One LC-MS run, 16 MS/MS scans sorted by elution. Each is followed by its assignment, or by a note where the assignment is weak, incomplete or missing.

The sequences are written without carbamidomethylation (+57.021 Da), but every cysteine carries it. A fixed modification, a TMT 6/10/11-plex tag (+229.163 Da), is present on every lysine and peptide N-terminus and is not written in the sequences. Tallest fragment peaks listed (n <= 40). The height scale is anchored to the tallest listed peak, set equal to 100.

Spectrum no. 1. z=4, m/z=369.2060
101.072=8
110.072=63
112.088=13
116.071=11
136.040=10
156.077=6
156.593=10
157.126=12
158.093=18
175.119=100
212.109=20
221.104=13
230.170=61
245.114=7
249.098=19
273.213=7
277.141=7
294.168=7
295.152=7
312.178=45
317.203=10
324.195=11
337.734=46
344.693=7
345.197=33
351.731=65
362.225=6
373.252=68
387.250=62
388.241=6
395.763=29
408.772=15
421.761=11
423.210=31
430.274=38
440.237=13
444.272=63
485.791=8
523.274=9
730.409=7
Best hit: DKANM(+15.99)QHR
Certainty: 0.99
Alternatives: n/a
PTMs: oxidation on M5
Theoretical neutral mass: 1472.7924 Da
Intensity explained: 65%
Cleavages seen: 7 of 7
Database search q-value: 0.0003
Fragment assignments: y1 at 175.12, b2^2+ at 351.73, b4^2+ at 444.27, imm(H) at 110.07, b3^2+ at 387.25, tag ion at 230.17, y2 at 312.18, b1 at 345.20, y3-NH3 at 423.21, y3-NH3^2+ at 212.11, y1-NH3 at 158.09, y3 at 440.24, imm(R-NH3) at 112.09, a1 at 317.20, y2^2+ at 156.59, y4-CH4SO at 523.27, imm(Q) at 101.07, y2-NH3 at 295.15, y2-H2O at 294.17

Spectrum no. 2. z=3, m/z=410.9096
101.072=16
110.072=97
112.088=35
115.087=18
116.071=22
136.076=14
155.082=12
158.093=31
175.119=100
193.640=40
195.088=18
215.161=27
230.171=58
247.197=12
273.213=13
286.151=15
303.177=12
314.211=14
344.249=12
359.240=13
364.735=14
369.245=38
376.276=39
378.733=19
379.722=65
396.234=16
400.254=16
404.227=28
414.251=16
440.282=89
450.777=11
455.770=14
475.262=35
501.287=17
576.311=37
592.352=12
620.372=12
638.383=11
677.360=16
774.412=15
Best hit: RAPTTATQR
Certainty: 0.99
Alternatives: n/a
PTMs: only the fixed ones
Theoretical neutral mass: 1229.7043 Da
Intensity explained: 53%
Cleavages seen: 8 of 8
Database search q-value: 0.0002
Fragment assignments: y1 at 175.12, b2-NH3 at 440.28, tag ion at 230.17, b1^2+ at 193.64, y5 at 576.31, imm(R-NH3) at 112.09, y4 at 475.26, y1-NH3 at 158.09, y3 at 404.23, b5^2+ at 378.73, b6^2+ at 414.25, y6 at 677.36, imm(Q) at 101.07, y2-NH3 at 286.15, y7 at 774.41, b7-H2O^2+ at 455.77, y2 at 303.18, b4-NH3 at 638.38

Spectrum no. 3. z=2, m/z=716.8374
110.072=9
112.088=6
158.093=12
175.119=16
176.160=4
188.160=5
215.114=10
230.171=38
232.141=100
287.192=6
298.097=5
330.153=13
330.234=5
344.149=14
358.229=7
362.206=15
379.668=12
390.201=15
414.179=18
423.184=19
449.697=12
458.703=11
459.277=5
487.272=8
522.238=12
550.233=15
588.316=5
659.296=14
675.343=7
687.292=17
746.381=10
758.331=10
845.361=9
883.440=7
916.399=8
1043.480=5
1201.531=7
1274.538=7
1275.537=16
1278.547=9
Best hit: CCHASAVADGR
Certainty: 0.99
Alternatives: n/a
PTMs: only the fixed ones
Theoretical neutral mass: 1431.6550 Da
Intensity explained: 79%
Cleavages seen: 8 of 10
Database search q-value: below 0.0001
Fragment assignments: y2 at 232.14, tag ion at 230.17, b5^2+ at 423.18, b5-H2O^2+ at 414.18, b3 at 687.29, y1 at 175.12, b2 at 550.23, b1 at 390.20, a1 at 362.21, a3 at 659.30, y10^2+ at 522.24, y1-NH3 at 158.09, b6-H2O^2+ at 449.70, b6^2+ at 458.70, y2-NH3 at 215.11, b4 at 758.33, y8 at 746.38, imm(H) at 110.07, b5 at 845.36, b6 at 916.40, y7 at 675.34, b9 at 1201.53, y9 at 883.44, imm(R-NH3) at 112.09, y10 at 1043.48, internal CH at 298.10, y6 at 588.32

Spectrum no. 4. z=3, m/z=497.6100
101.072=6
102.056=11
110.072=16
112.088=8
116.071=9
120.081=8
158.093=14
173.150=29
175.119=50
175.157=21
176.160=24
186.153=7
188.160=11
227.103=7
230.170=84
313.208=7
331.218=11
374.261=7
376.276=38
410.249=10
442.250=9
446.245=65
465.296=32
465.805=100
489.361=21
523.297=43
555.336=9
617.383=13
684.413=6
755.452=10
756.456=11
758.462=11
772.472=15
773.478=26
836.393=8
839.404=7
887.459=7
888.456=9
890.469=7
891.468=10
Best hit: TDPETGKER
Certainty: 0.90
Alternatives: n/a
PTMs: only the fixed ones
Theoretical neutral mass: 1489.8142 Da
Intensity explained: 37%
Cleavages seen: 4 of 8
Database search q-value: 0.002
Fragment assignments: tag ion at 230.17, b2 at 446.25, y1 at 175.12, y7^2+ at 523.30, y1-NH3 at 158.09, imm(E) at 102.06, b1 at 331.22, y5^2+ at 410.25, imm(R-NH3) at 112.09

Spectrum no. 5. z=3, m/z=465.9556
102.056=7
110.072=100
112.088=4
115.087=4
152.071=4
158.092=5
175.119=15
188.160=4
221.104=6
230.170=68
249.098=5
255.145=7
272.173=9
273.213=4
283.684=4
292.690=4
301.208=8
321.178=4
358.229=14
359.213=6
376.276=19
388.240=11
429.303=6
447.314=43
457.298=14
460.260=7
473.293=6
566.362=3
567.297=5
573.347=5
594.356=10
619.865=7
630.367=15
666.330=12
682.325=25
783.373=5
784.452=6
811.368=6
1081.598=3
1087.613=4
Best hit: ETLGHKPR
Certainty: 0.99
Alternatives: n/a
PTMs: only the fixed ones
Theoretical neutral mass: 1394.8400 Da
Intensity explained: 50%
Cleavages seen: 6 of 7
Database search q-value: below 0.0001
Fragment assignments: imm(H) at 110.07, tag ion at 230.17, b4 at 630.37, y1 at 175.12, y2 at 272.17, y2-NH3 at 255.15, imm(E) at 102.06, b2 at 460.26, b1 at 359.21, y1-NH3 at 158.09, b3 at 573.35, imm(R-NH3) at 112.09

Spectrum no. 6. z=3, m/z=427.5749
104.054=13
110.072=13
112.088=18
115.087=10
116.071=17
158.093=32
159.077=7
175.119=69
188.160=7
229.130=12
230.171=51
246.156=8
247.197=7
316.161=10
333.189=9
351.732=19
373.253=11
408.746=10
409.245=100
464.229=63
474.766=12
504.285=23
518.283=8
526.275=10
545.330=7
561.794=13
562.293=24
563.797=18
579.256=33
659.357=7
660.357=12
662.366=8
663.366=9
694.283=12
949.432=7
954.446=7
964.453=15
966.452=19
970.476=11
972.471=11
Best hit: KDDMSAR
Certainty: 0.99
Alternatives: n/a
PTMs: only the fixed ones
Theoretical neutral mass: 1279.6960 Da
Intensity explained: 63%
Cleavages seen: 6 of 6
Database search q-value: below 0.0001
Fragment assignments: b3^2+ at 409.25, y1 at 175.12, y4 at 464.23, tag ion at 230.17, y5 at 579.26, y1-NH3 at 158.09, b2^2+ at 351.73, imm(R-NH3) at 112.09, imm(M) at 104.05, b4^2+ at 474.77, y2-NH3 at 229.13, y6 at 694.28, y3-NH3 at 316.16, y3 at 333.19, b5^2+ at 518.28, y2 at 246.16, internal SA at 159.08

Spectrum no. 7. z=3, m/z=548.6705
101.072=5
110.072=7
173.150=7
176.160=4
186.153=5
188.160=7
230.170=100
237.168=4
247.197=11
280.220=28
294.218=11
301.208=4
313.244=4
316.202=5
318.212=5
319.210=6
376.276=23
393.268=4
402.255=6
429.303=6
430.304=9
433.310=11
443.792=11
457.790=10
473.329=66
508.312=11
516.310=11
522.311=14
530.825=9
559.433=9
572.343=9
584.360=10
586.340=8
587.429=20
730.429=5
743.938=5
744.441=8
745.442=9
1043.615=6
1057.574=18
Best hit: KPTEEQPK
Certainty: 0.99
Alternatives: n/a
PTMs: only the fixed ones
Theoretical neutral mass: 1642.9863 Da
Intensity explained: 61%
Cleavages seen: 6 of 7
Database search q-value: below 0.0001
Fragment assignments: tag ion at 230.17, y2 at 473.33, y1 at 376.28, b1 at 587.43, y7 at 1057.57, b5^2+ at 522.31, b1^2+ at 294.22, b4^2+ at 457.79, y3-NH3 at 584.36, a1 at 559.43, b6^2+ at 586.34, b5 at 1043.62, y4 at 730.43, imm(Q) at 101.07, y2^2+ at 237.17, b3^2+ at 393.27

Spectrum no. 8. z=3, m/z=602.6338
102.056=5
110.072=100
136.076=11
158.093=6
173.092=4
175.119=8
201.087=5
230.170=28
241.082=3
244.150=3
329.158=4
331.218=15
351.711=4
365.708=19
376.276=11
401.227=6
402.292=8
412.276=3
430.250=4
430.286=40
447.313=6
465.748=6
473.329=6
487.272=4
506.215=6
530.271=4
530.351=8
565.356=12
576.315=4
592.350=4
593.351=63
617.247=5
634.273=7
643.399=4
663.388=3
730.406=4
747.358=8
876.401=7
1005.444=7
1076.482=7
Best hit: TVYHAEEIQCNGR
Certainty: 0.99
Alternatives: n/a
PTMs: only the fixed ones
Theoretical neutral mass: 1804.8729 Da
Intensity explained: 86%
Cleavages seen: 10 of 12
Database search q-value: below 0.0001
Fragment assignments: imm(H) at 110.07, b3 at 593.35, b2 at 430.29, tag ion at 230.17, b4^2+ at 365.71, b1 at 331.22, a3 at 565.36, imm(Y) at 136.08, y1 at 175.12, a2 at 402.29, y6 at 747.36, y5 at 634.27, y9 at 1076.48, y8 at 1005.44, y7 at 876.40, b6^2+ at 465.75, b5^2+ at 401.23, y4 at 506.22, y1-NH3 at 158.09, internal AE at 201.09, imm(E) at 102.06, y5-NH3 at 617.25, b4 at 730.41, b7^2+ at 530.27, y3-NH3 at 329.16, internal AE-CO at 173.09, b2-H2O at 412.28

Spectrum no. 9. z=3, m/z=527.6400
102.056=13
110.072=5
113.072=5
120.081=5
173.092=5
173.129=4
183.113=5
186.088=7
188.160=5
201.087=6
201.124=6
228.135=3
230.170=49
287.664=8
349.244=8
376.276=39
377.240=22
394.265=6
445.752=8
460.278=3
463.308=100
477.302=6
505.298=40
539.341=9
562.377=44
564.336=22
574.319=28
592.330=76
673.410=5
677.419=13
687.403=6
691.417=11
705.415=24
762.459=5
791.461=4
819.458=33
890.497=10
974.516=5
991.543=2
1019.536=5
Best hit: FQSLNAEVSK
Certainty: 0.99
Alternatives: n/a
PTMs: only the fixed ones
Theoretical neutral mass: 1579.8976 Da
Intensity explained: 92%
Cleavages seen: 9 of 9
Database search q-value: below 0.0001
Fragment assignments: y2 at 463.31, b3 at 592.33, tag ion at 230.17, y3 at 562.38, b2 at 505.30, y1 at 376.28, b5 at 819.46, b3-H2O at 574.32, b4 at 705.42, a3 at 564.34, b1 at 377.24, a4 at 677.42, imm(E) at 102.06, y4 at 691.42, b6 at 890.50, a1 at 349.24, internal NA at 186.09, b4-H2O at 687.40, internal AE at 201.09, a2 at 477.30, internal SL at 201.12, y4-H2O at 673.41, internal SL-H2O at 183.11, internal AE-CO at 173.09, y5 at 762.46, imm(F) at 120.08, b7 at 1019.54, internal SL-CO at 173.13, a5 at 791.46, internal LN at 228.14, a7 at 991.54

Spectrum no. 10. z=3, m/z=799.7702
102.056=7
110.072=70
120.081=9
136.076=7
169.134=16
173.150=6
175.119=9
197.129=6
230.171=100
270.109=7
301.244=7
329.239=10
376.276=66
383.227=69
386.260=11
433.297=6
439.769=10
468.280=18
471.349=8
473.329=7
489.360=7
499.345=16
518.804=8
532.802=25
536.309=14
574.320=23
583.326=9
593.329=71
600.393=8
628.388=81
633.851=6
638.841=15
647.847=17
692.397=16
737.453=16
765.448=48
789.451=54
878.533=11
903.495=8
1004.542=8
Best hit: VGIEHIGETEVTNPVGCK
Certainty: 0.99
Alternatives: n/a
PTMs: only the fixed ones
Theoretical neutral mass: 2396.2775 Da
Intensity explained: 92%
Cleavages seen: 17 of 17
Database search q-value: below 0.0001
Fragment assignments: tag ion at 230.17, b4 at 628.39, y3 at 593.33, imm(H) at 110.07, b5^2+ at 383.23, y1 at 376.28, y5 at 789.45, b5 at 765.45, b8^2+ at 532.80, b9-H2O^2+ at 574.32, b7^2+ at 468.28, b10^2+ at 647.85, a5 at 737.45, b3 at 499.35, y4 at 692.40, internal PV-CO at 169.13, b10-H2O^2+ at 638.84, y2 at 536.31, b2 at 386.26, b6 at 878.53, b6^2+ at 439.77, b1 at 329.24, b9^2+ at 583.33, a4 at 600.39, a3 at 471.35, y6 at 903.50, y7 at 1004.54, a1 at 301.24, imm(E) at 102.06, internal PV at 197.13

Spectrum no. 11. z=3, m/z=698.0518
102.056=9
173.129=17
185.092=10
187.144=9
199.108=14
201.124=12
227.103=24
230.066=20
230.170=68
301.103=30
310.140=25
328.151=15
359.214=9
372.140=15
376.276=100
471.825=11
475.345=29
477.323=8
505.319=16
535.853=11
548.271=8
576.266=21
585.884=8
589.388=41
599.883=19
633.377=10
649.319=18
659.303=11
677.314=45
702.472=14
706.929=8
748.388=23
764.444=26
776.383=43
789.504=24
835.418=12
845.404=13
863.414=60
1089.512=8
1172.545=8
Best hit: EGCTVSPETISLNVK
Certainty: 0.99
Alternatives: n/a
PTMs: only the fixed ones
Theoretical neutral mass: 2091.1288 Da
Intensity explained: 78%
Cleavages seen: 11 of 14
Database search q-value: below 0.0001
Fragment assignments: y1 at 376.28, tag ion at 230.17, b6 at 863.41, b4 at 677.31, b5 at 776.38, y3 at 589.39, y2 at 475.35, internal PET-H2O at 310.14, y5 at 789.50, internal PE at 227.10, a5 at 748.39, b3 at 576.27, a4 at 649.32, internal TV-CO at 173.13, internal PET at 328.15, internal PE-CO at 199.11, y4 at 702.47, b6-H2O at 845.40, internal TV at 201.12, a6 at 835.42, b4-H2O at 659.30, internal SP at 185.09, imm(E) at 102.06, b1 at 359.21, b9-H2O at 1172.55, b8 at 1089.51, a3 at 548.27

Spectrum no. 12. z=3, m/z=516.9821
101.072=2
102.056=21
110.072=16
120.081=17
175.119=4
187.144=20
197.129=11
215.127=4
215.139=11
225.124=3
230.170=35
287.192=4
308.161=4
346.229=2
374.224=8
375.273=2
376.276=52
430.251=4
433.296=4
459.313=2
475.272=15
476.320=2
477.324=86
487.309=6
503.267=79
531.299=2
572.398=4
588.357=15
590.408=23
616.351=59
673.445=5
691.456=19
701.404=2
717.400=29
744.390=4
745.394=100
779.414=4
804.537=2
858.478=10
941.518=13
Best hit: GSELEITLTK
Certainty: 0.99
Alternatives: n/a
PTMs: only the fixed ones
Theoretical neutral mass: 1547.9176 Da
Intensity explained: 89%
Cleavages seen: 9 of 9
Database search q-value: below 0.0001
Fragment assignments: b5 at 745.39, y2 at 477.32, b3 at 503.27, b4 at 616.35, y1 at 376.28, tag ion at 230.17, a5 at 717.40, y3 at 590.41, imm(E) at 102.06, internal IT-CO at 187.14, y4 at 691.46, y8^2+ at 588.36, a3 at 475.27, b7-H2O at 941.52, internal IT at 215.14, internal IT-H2O at 197.13, b6 at 858.48, b2 at 374.22, y4-H2O at 673.45, b1 at 287.19, y3-H2O at 572.40, y5 at 804.54, y2-H2O at 459.31, y4^2+ at 346.23

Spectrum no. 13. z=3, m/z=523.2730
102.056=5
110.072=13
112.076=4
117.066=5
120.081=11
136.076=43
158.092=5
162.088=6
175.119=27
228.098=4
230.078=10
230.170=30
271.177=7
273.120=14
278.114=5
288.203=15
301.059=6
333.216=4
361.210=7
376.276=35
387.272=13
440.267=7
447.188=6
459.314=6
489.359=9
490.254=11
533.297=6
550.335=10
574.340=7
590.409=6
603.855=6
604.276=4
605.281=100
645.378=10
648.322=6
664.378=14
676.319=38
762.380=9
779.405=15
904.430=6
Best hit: MEDALDNYVIR
Certainty: 0.99
Alternatives: n/a
PTMs: only the fixed ones
Theoretical neutral mass: 1566.7915 Da
Intensity explained: 69%
Cleavages seen: 10 of 10
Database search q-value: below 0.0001
Fragment assignments: b3 at 605.28, imm(Y) at 136.08, b4 at 676.32, tag ion at 230.17, y1 at 175.12, y6 at 779.41, y2 at 288.20, y5 at 664.38, y3 at 387.27, b2 at 490.25, internal DN at 230.08, y4 at 550.34, y6-NH3 at 762.38, b1 at 361.21, y2-NH3 at 271.18, b6 at 904.43, a4 at 648.32, internal NY at 278.11, imm(E) at 102.06, y1-NH3 at 158.09, a1 at 333.22

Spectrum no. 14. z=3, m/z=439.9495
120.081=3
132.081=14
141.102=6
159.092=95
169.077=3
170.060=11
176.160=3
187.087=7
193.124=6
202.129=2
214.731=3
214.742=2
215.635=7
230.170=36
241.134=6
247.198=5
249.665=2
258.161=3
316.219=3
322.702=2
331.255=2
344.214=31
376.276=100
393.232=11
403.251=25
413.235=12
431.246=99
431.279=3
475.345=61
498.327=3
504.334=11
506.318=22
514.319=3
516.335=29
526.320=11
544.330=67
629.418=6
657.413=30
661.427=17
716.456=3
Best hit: NSLLWVK
Certainty: 0.45
Alternatives: NSILWVK, probability 0.45; NSLIWVK, probability 0.05
These differ only by I and L, which have the same mass.
Fragment assignments under the best match: y1 at 376.28, b2 at 431.25, imm(W) at 159.09, b3 at 544.33, y2 at 475.35, tag ion at 230.17, b1 at 344.21, b4 at 657.41, a3 at 516.34, a2 at 403.25, y3 at 661.43, b2-H2O at 413.24, b3-H2O at 526.32, a4 at 629.42, a1 at 316.22, y3-NH3^2+ at 322.70

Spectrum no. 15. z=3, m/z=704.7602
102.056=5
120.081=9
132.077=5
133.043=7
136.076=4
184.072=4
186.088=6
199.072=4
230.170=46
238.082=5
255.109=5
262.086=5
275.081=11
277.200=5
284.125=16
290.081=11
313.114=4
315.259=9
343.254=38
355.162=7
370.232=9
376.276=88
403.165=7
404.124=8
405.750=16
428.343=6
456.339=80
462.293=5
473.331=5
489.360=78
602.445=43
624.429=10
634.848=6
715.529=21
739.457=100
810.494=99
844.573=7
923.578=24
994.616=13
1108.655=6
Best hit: LLPADALANCELLLK
Certainty: 0.99
Alternatives: n/a
PTMs: only the fixed ones
Theoretical neutral mass: 2111.2430 Da
Intensity explained: 90%
Cleavages seen: 13 of 14
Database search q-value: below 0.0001
Fragment assignments: b5 at 739.46, b6 at 810.49, y1 at 376.28, b2 at 456.34, y2 at 489.36, tag ion at 230.17, y3 at 602.45, b1 at 343.25, b7 at 923.58, y4 at 715.53, internal PAD at 284.13, b8 at 994.62, internal CE at 290.08, internal NC at 275.08, b4 at 624.43, a1 at 315.26, internal NCE at 404.12, imm(C(cam)) at 133.04, y5 at 844.57, internal CEL at 403.17, internal PADA at 355.16, internal AN at 186.09, a2 at 428.34, b9 at 1108.66, internal CE-CO at 262.09, imm(E) at 102.06

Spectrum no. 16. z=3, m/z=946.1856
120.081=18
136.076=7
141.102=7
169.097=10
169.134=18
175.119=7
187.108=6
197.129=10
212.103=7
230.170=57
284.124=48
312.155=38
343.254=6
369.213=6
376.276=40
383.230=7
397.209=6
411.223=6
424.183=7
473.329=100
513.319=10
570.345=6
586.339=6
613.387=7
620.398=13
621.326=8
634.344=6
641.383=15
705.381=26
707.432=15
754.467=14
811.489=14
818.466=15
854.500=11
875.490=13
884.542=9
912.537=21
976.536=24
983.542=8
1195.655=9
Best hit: M(+15.99)VTGALGTPADLAPVDVEFSFPK
Certainty: 0.99
Alternatives: n/a
PTMs: oxidation on M1
Theoretical neutral mass: 2835.5134 Da
Intensity explained: 87%
Cleavages seen: 11 of 22
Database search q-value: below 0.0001
Fragment assignments: y2 at 473.33, tag ion at 230.17, internal PAD at 284.12, y1 at 376.28, internal PVD at 312.16, b5 at 705.38, b8 at 976.54, b8-CH4SO at 912.54, imm(F) at 120.08, internal PV-CO at 169.13, y4 at 707.43, b6 at 818.47, b5-CH4SO at 641.38, b7-CH4SO at 811.49, b6-CH4SO at 754.47, y3 at 620.40, b7 at 875.49, y5 at 854.50, internal PA at 169.10, internal PV at 197.13, b11-CH4SO at 1195.66, y6 at 983.54, internal PA-CO at 141.10, internal PADL at 397.21, b4-CH4SO at 570.35, internal LGTP at 369.21, b4 at 634.34, internal PVDV at 411.22

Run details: The sample originates from Mus musculus. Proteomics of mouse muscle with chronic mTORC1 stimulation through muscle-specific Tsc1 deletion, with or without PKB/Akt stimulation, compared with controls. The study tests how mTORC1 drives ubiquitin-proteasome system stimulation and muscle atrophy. The sample: material: skeletal muscle. Proteins were subjected to digestion with trypsin. Instrument used: Q Exactive HF.